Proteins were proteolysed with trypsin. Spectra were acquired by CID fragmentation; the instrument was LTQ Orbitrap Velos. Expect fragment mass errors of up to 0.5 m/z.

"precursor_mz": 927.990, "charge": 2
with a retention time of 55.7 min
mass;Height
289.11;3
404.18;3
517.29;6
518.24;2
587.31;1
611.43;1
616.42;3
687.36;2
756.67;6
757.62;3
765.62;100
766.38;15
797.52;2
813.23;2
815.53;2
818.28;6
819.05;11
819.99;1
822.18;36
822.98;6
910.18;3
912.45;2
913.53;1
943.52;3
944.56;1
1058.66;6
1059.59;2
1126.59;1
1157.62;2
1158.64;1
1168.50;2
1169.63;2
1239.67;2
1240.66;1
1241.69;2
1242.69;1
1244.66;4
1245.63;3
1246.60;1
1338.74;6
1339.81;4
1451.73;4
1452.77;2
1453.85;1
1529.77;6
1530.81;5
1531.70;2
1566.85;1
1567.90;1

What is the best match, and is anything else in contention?
IVLPGMSVDQQAVIDNR 99%

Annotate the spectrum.
765.62: y14^2+ | 822.18: y15^2+ | 1529.77: y14 | 1058.66: y9 | 1338.74: b13 | 517.29: y4 | 1530.81: y14 13C | 1339.81: b13 13C | 1244.66: y11 | 1451.73: b14 | 289.11: y2 | 404.18: y3 | 616.42: y5 | 943.52: y8 | 1245.63: y11 13C | 797.52: b8 | 687.36: y6 | 1239.67: b12 | 1452.77: b14 13C | 1157.62: y10 | 1168.50: b11 | 1059.59: y9 13C | 815.53: y7 | 1169.63: b11 13C | 518.24: y4 13C | 1566.85: b15 | 944.56: y8 13C | 1240.66: b12 13C | 611.43: b6 | 1158.64: y10 13C | 1567.90: b15 13C

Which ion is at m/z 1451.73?
At m/z 1451.73 the ion is b14, which denotes the first 14 residues (IVLPGMSVDQQAVI), charge 1+.